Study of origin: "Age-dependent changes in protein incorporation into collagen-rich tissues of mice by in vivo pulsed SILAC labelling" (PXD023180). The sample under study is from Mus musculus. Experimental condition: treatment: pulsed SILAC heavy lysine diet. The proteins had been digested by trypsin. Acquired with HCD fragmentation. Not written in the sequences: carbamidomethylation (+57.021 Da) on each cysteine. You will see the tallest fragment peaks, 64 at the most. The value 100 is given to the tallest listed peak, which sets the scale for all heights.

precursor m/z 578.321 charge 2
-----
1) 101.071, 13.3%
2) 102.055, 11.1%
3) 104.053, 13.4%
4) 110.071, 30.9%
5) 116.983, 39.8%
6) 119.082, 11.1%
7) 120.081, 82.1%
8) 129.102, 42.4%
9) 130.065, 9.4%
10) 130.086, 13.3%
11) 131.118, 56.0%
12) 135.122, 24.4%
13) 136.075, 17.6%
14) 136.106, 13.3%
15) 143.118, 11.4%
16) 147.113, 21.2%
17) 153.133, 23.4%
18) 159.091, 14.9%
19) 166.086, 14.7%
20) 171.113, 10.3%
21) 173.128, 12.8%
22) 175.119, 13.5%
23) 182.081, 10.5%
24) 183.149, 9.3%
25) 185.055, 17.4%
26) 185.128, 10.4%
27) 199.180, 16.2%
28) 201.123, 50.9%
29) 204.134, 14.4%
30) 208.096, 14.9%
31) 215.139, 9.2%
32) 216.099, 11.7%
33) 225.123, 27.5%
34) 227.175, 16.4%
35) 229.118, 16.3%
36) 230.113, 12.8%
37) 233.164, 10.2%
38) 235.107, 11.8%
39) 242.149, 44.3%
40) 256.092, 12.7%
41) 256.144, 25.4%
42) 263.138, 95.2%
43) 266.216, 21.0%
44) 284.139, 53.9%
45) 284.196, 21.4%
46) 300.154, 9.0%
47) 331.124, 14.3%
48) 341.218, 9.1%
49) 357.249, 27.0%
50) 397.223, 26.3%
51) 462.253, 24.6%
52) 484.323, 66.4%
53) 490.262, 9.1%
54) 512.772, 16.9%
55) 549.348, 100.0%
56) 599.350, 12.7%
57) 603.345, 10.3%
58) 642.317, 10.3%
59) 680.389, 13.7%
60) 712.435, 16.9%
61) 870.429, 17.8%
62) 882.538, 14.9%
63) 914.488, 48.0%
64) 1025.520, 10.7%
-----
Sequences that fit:
#1 IQSFMPWIK[+6.0201]: 99%
Modifications: a heavy SILAC label on K9
Matched intensity: 33%
Cleavages seen: 5 of 8
Stretches of unproven order: I1-Q2, S3-F4, P6-W7
Peak labels: 101.071 [imm. Q], 104.053 [imm. M], 120.081 [imm. F], 135.122 [y1-H2O], 136.106 [y1-NH3], 153.133 [y1], 159.091 [imm. W], 225.123 [b2-NH3], 242.149 [b2], 266.216 [y2], 397.223 [internal PWI], 512.772 [y8-H2O++], 549.348 [y4], 680.389 [y5], 914.488 [y7], 1025.520 [y8-NH3]